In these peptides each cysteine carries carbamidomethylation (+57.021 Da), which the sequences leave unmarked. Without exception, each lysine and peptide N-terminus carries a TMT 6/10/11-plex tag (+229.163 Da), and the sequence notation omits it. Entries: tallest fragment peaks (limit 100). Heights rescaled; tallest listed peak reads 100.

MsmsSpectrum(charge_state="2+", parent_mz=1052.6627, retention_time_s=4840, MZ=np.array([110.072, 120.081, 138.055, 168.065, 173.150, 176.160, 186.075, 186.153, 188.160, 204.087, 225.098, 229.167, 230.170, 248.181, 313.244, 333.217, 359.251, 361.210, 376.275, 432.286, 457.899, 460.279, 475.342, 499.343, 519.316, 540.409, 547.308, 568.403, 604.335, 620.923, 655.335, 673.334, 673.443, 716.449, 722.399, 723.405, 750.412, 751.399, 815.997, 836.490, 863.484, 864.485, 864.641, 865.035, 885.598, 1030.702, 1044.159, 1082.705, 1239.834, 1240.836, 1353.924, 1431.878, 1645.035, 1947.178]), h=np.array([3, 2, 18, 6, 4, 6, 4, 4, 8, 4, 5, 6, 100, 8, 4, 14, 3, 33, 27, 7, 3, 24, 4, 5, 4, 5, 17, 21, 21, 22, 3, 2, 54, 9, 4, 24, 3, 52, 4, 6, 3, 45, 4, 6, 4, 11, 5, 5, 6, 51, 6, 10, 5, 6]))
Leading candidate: MVSGFIPLKPTVK
Probability: 0.99
Backbone bonds with an ion: 10 of 12; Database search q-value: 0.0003; Observed mass: 2103.311 Da; Order not shown by the fragments: P7-L8, P10-T11
Annotation: 230.17 (whole tag), 673.44 (y4+), 751.40 (b5+), 1240.84 (y7+), 864.49 (b6+), 361.21 (b1+), 376.28 (y1+), 723.41 (a5+), 460.28 (b2+), 620.92 (y7++), 604.34 (b4+), 568.40 (internal PLK), 547.31 (b3+), 333.22 (a1+), 1030.70 (y5+), 1431.88 (b9+), 716.45 (b9++), 432.29 (a2+), 1353.92 (y8+), 836.49 (a6+), 865.04 (b12++), 1044.16 (parent-NH3++), 1645.04 (y11+), 475.34 (y2+), 519.32 (a3+), 359.25 (y1-NH3+), 120.08 (imm F)

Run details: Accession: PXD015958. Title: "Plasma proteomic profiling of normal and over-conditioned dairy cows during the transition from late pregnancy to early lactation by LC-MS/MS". The origin of the sample is Bos taurus. Sample conditions: strain: Holstein; material: blood plasma. Proteolysis was carried out with trypsin. The instrument in this experiment was Q Exactive Plus.